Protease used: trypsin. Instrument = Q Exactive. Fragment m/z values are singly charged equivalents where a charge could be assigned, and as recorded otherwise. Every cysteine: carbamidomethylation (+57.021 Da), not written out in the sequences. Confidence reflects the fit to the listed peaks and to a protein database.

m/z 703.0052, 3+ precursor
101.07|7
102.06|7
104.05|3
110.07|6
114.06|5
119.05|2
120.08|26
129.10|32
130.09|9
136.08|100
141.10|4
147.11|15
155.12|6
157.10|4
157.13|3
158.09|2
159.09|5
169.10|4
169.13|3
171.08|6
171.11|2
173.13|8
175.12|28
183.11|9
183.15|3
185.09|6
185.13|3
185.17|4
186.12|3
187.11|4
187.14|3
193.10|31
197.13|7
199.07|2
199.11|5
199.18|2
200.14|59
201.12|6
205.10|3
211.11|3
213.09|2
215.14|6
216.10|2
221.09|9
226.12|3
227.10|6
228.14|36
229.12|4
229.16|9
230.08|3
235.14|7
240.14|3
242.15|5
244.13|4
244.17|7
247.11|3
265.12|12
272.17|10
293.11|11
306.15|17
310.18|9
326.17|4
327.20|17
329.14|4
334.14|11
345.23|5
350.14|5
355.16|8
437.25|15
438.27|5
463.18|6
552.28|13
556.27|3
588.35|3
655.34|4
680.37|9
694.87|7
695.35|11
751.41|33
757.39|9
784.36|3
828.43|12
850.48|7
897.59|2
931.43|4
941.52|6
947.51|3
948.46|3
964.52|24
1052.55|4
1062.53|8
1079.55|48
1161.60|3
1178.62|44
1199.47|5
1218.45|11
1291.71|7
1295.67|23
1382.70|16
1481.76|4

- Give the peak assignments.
  147.11 -> y1, 310.18 -> y2, 438.27 -> y3, 757.39 -> y6, 828.43 -> y7, 941.52 -> y8, 1295.67 -> y11, 1382.70 -> y12, 1481.76 -> y13, 114.06 -> b1, 171.08 -> b2, 334.14 -> b3, 463.18 -> b4, 129.10 -> y1-H2O, 130.09 -> y1-NH3, 1052.55 -> y9-NH3, 306.15 -> a3, 242.15 -> internal LAG, 350.14 -> internal GYE, 355.16 -> internal PEQ, 101.07 -> imm. Q, 102.06 -> imm. E, 120.08 -> imm. F, 136.08 -> imm. Y

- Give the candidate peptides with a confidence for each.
  1. [Acetyl]-AGYEYVSPEQLAGFDKYK	99%

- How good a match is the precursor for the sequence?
  Error -0.4 ppm vs. calculated m/z 703.0055.

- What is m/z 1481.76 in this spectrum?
  The ion y13 gives the peak at m/z 1481.76; it corresponds to the last 13 residues (VSPEQLAGFDKYK), charge 1+.

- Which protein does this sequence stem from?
  Ethanolaminephosphotransferase 1 (SELENOI, Q9C0D9), residues 2 to 19.